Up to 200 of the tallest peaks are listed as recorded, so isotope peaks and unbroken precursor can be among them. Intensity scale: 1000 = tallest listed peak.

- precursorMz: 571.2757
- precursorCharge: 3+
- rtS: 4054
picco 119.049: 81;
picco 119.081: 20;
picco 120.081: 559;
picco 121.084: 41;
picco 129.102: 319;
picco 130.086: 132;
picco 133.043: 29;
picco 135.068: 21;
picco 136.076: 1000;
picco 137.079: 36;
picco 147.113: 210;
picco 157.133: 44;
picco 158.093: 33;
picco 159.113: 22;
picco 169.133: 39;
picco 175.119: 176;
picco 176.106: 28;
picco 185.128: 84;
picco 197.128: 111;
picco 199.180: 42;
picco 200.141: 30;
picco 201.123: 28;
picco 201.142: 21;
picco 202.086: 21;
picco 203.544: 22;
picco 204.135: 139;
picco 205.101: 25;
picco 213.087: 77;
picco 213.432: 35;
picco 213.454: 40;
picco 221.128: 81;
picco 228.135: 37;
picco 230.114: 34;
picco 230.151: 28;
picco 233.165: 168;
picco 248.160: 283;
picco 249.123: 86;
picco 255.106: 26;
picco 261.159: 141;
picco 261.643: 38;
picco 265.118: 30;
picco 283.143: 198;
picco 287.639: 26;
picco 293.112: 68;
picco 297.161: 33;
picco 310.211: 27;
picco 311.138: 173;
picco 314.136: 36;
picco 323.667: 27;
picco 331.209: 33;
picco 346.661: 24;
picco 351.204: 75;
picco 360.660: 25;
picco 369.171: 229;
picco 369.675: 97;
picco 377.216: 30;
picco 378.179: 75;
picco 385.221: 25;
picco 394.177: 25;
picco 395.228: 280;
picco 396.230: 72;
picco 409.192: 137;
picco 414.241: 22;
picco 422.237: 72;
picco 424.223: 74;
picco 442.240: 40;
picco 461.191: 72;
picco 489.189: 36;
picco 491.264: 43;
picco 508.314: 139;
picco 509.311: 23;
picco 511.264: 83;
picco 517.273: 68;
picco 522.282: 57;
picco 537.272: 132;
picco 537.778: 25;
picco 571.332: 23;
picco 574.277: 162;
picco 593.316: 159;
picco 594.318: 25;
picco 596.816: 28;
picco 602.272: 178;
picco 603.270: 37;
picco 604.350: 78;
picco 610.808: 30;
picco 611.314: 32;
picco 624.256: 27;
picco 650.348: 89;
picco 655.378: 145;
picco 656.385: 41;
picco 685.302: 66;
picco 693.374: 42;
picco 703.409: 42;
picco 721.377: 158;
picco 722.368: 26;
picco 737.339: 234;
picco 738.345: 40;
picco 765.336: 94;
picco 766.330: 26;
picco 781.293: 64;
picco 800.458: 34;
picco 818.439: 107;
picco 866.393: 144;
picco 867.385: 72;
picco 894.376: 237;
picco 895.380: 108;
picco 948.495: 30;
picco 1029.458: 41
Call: LDRGC(+57.02)YEYFLFTK, probability 99%
Mods: carbamidomethylation on C5 | Molecular formula: C80H114N18O22S | Calculated monoisotopic mass: 1710.8076 Da | Matched intensity: 49% | Bonds covered: 10 of 12 | Measured neutral mass: 1710.805 Da | Specificity: one end was not made by the enzyme | Order taken from the database: L1-R3
Interpreted peaks:
- 136.076: imm. Y
- 120.081: imm. F
- 129.102: y1-H2O+
- 248.160: y2+
- 395.228: y3+
- 894.376: b7+
- 737.339: a6+
- 147.113: y1+
- 602.272: b5+
- 574.277: a5+
- 655.378: y5+
- 508.314: y4+
- 130.086: y1-NH3+
- 895.380: b7+ 13C
- 818.439: y6+
- 765.336: b6+
- 424.223: b4-H2O+
- 396.230: y3+ 13C
- 121.084: imm. F 13C
- 656.385: y5+ 13C
- 738.345: a6+ 13C
- 442.240: b4+
- 603.270: b5+ 13C
- 489.189: internal-DRGC(+57.02)
- 137.079: imm. Y 13C
- 377.216: y3-H2O+
- 133.043: imm. C(cam)
- 230.151: y2-H2O+
- 201.123: a2+
- 385.221: b3+

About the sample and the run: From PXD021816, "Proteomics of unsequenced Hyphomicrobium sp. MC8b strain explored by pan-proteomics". This sample is of Hyphomicrobium sp. MC8b origin. Conditions of this sample: strain: MC8b; material: cells; medium: mineral minimal medium; time: exponential phase; genome: PRJEB40967. The enzyme used for digestion was trypsin. Instrument for these spectra: Q Exactive HF.